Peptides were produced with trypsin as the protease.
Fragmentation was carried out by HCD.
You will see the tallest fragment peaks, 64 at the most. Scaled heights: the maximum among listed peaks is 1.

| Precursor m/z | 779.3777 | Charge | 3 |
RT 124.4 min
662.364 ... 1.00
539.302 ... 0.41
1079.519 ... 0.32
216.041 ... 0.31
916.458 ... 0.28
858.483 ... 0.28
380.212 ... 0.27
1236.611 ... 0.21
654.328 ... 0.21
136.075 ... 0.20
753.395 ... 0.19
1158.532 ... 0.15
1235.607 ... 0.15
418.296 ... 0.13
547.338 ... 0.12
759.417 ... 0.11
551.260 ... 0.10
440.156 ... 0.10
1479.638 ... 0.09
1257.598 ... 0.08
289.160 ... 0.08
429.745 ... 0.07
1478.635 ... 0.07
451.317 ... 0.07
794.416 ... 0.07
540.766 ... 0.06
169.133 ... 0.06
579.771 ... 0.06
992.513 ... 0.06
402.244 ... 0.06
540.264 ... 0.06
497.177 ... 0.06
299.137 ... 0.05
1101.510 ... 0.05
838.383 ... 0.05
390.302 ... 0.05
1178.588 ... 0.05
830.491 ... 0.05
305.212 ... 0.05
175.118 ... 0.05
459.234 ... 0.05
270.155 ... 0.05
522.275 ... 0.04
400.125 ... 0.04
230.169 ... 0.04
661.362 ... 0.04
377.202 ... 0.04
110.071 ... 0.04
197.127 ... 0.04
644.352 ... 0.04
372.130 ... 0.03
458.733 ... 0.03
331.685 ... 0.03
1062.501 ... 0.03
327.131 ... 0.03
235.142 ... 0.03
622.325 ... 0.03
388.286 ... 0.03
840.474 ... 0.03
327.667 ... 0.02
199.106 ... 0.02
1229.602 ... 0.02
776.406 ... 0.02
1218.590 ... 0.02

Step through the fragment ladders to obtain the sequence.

Converting the precursor at m/z 779.3777 (3+) to neutral mass gives 2335.111 Da.

From the C-terminus, the y series, with water plus one proton (19.018) as its origin:
y1 175.118: +156.100 = R
y2 289.160: +114.042 = N
y3 402.244: +113.084 = L/I
y4 539.302: +137.058 = H
y5 654.328: +115.026 = D
y6 753.395: +99.067 = V
y7 916.458: +163.063 = Y
y8 1079.519: +163.061 = Y
y9 1178.588: +99.069 = V
y10 1235.607: +57.019 = G
y11 1478.635: +243.028 = Y(+79.97)
Going from the last y ion to the whole peptide (MH+): 857.48 = an open gap

b series, reading in from the N-terminus, initial value a proton (1.007):
b1 418.296: +417.289 = L/I with the terminal +304.21
b2 547.338: +129.042 = E
b3 662.364: +115.026 = D
b4 759.417: +97.053 = P
b5 858.483: +99.066 = V
b6 1101.510: +243.027 = Y(+79.97)
b7 1158.532: +57.022 = G
b8 1257.598: +99.066 = V

The match is the peptide (tmtpro)-IEDPVY(ph)GVYYVDHINR. Its calculated mass is 2335.121 Da. Telling L from I takes more than these masses.

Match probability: 99%
Assigned peaks: {"b3+": 662.364, "y4+": 539.302, "y8+": 1079.519, "immonium Y(ph)": 216.041, "y7+": 916.458, "b5+": 858.483, "y10+ iso1": 1236.611, "y5+": 654.328, "immonium Y": 136.075, "y6+": 753.395, "b7+": 1158.532, "y10+": 1235.607, "b1+": 418.296, "b2+": 547.338, "b4+": 759.417, "internal PVY(ph)": 440.156, "y11+ iso1": 1479.638, "b8+": 1257.598, "y2+": 289.160, "y11+": 1478.635, "y8++ iso1": 540.766, "internal PV-CO": 169.133, "y3+": 402.244, "y8++": 540.264, "internal PVY(ph)G": 497.177, "internal YY-CO": 299.137, "b6+": 1101.510, "a1+": 390.302, "y9+": 1178.588, "a5+": 830.491, "intact tag": 305.212, "y1+": 175.118, "y4++": 270.155, "y4-NH3+": 522.275, "internal VY(ph)G": 400.125, "y6++": 377.202, "immonium H": 110.071, "internal PV": 197.127, "b3-H2O+": 644.352, "y7++": 458.733, "y8-NH3+": 1062.501, "internal YY": 327.131, "b5-H2O+": 840.474, "y5++": 327.667, "a8+": 1229.602, "y10-NH3+": 1218.590}